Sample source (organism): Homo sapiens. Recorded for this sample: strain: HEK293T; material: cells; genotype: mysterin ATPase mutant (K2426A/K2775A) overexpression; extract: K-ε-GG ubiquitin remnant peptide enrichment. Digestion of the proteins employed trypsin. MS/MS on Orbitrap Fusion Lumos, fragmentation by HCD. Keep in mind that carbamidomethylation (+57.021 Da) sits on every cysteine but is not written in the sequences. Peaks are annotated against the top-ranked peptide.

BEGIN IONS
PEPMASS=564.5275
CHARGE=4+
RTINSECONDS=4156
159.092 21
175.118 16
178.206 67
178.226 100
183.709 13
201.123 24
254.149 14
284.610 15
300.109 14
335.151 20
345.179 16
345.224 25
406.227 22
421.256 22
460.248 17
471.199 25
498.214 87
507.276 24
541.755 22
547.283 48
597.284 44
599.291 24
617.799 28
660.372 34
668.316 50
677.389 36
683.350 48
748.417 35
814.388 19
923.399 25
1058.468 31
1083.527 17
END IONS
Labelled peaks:
ion	m/z
W immonium	159.092
y1	175.118
y3	345.224
y4	460.248
y8-H2O^2+	507.276
y5	547.283
b14^3+	599.291
y6	660.372
b7	923.399
Leading candidate: WLHNEDQMAVEK[+114.0429]LSDGIR
Certainty: probable, 90%
Could also be: none
Modifications: a diglycine remnant of ubiquitin on K12; Elemental formula: C96H151N29O32S; Calculated monoisotopic mass: 2254.0801 Da; Mass error: +0.4 ppm; Bonds covered: 6 of 17; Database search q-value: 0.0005; Protein match: Transaldolase (TALDO1, P37837); Residues: 296-313; Taxon: Homo sapiens; Observed mass: 2254.081 Da; Order taken from the database: W1-Q7, M8-K12, G16-I17